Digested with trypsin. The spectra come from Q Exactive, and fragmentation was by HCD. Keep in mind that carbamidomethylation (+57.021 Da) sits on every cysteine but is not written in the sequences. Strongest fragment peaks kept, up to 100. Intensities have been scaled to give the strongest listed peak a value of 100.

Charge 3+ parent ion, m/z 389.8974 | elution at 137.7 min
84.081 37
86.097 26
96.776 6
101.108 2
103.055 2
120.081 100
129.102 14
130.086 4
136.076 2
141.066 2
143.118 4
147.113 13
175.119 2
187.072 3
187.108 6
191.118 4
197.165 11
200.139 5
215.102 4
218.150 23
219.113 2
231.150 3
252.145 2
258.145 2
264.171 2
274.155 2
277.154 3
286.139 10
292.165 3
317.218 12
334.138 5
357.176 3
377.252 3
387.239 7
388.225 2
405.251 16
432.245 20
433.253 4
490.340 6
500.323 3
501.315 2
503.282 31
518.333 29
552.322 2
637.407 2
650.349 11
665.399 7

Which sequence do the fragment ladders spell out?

For the precursor at m/z 389.8974 in charge state 3+, the neutral mass is 1166.670 Da.

y series, C-terminal residue first, counted from water plus a proton (19.018):
y1 147.113: +128.095 = K
y2 218.150: +71.037 = A
y3 317.218: +99.068 = V
y4 432.245: +115.027 = D
y5 503.282: +71.037 = A
y6 650.349: +147.067 = F
From the end of the y ladder to the whole peptide (MH+): 517.33 = unidentified residues

b ions: N-terminus first, starting mass one proton (1.007):
b2 292.165: +291.158 = maybe K + Y; order not shown
b3 405.251: +113.086 = L/I
b4 518.333: +113.082 = L/I
b5 665.399: +147.066 = F

From these steps alone: <gap 291.158>LLFADVAK. Each L may be isoleucine.

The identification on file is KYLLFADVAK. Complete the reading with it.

- KY: calculated 291.158, observed 291.158
Peptide mass: 1166.670 Da (calculated).

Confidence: secure
What each peak is:
* 147.113 = y1 +K
* 218.150 = y2 +A
* 317.218 = y3 +V
* 432.245 = y4 +D
* 503.282 = y5 +A
* 252.145 = y5 2+
* 650.349 = y6 +F
* 292.165 = b2 +KY
* 405.251 = b3 +L
* 518.333 = b4 +L
* 665.399 = b5 +F
* 129.102 = y1-H2O
* 130.086 = y1-NH3
* 200.139 = y2-H2O
* 274.155 = b2-H2O
* 387.239 = b3-H2O
* 388.225 = b3-NH3
* 500.323 = b4-H2O
* 101.108 = a1
* 264.171 = a2
* 377.252 = a3
* 490.340 = a4
* 637.407 = a5
* 187.072 = int. AD
* 187.108 = int. DV-CO
* 191.118 = int. FA-CO
* 215.102 = int. DV
* 219.113 = int. FA
* 277.154 = int. YL
* 286.139 = int. ADV
* 334.138 = int. FAD
* 357.176 = int. ADVA
* 84.081 = K-NH3 immonium
* 86.097 = L/I immonium
* 120.081 = F immonium
* 136.076 = Y immonium